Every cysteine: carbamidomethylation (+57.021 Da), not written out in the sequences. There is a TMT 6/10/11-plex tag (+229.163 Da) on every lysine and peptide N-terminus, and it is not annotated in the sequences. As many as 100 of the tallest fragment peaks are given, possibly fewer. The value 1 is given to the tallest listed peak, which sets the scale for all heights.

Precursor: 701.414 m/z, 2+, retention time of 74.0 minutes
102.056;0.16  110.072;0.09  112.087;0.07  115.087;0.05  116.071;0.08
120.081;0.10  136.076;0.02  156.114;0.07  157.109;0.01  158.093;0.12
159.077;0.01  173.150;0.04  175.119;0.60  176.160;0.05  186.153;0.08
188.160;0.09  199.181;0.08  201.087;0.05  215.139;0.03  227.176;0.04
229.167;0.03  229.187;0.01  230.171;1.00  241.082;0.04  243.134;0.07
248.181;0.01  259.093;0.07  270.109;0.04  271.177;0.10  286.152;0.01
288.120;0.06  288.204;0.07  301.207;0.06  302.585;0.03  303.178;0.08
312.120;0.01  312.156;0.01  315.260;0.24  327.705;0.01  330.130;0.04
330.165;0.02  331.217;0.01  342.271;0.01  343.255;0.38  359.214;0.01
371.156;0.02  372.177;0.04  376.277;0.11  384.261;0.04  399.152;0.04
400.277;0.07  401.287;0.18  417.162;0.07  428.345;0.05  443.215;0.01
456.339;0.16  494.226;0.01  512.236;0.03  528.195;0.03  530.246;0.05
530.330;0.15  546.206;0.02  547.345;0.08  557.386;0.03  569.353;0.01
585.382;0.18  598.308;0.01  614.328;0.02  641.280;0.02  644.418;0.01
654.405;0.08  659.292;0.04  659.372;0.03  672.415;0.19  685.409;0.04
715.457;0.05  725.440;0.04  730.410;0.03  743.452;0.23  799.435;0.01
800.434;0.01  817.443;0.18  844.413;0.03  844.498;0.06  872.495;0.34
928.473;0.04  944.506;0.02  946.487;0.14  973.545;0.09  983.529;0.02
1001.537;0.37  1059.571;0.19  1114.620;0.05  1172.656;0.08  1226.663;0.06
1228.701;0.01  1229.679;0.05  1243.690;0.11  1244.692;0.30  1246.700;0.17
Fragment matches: 175.119 -> y1 +R; 288.204 -> y2 +I; 401.287 -> y3 +L; 530.330 -> y4 +E; 659.372 -> y5 +E; 730.410 -> y6 +A; 817.443 -> y7 +S; 946.487 -> y8 +E; 1059.571 -> y9 +I; 343.255 -> b1 +L; 456.339 -> b2 +I; 585.382 -> b3 +E; 672.415 -> b4 +S; 743.452 -> b5 +A; 872.495 -> b6 +E; 1001.537 -> b7 +E; 1114.620 -> b8 +L; 157.109 -> y1-H2O; 158.093 -> y1-NH3; 271.177 -> y2-NH3; 384.261 -> y3-NH3; 799.435 -> y7-H2O; 928.473 -> y8-H2O; 654.405 -> b4-H2O; 725.440 -> b5-H2O; 983.529 -> b7-H2O; 315.260 -> a1; 428.345 -> a2; 557.386 -> a3; 644.418 -> a4; 715.457 -> a5; 844.498 -> a6; 973.545 -> a7; 159.077 -> internal-SA; 199.181 -> internal-LI-CO; 201.087 -> internal-AE; 215.139 -> internal-IE-CO; 227.176 -> internal-LI; 241.082 -> internal-EE-H2O; 243.134 -> internal-IE; 259.093 -> internal-EE; 270.109 -> internal-ESA-H2O; 288.120 -> internal-ESA; 312.120 -> internal-AEE-H2O; 312.156 -> internal-IES-H2O; 330.130 -> internal-AEE; 330.165 -> internal-IES; 372.177 -> internal-EEL; 417.162 -> internal-ESAE; 443.215 -> internal-AEEL; 102.056 -> immonium E; 112.087 -> immonium R-NH3; 230.171 -> tag ion
Match: LIESAEELIR (0.99)
Mods: only the fixed ones; Theoretical neutral mass: 1400.8078 Da; Bonds covered: 9 of 9; From protein: DnaJ homolog subfamily C member 3 (Dnajc3, Q91YW3); Position in protein: 271-280; Protein's organism: Mus musculus; Measured neutral mass: 1400.813 Da

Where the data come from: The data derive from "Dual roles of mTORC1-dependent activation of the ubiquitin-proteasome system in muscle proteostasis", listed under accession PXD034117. Sample from Mus musculus. Sample details: material: skeletal muscle. Cleaved with trypsin. These spectra were measured on Q Exactive HF.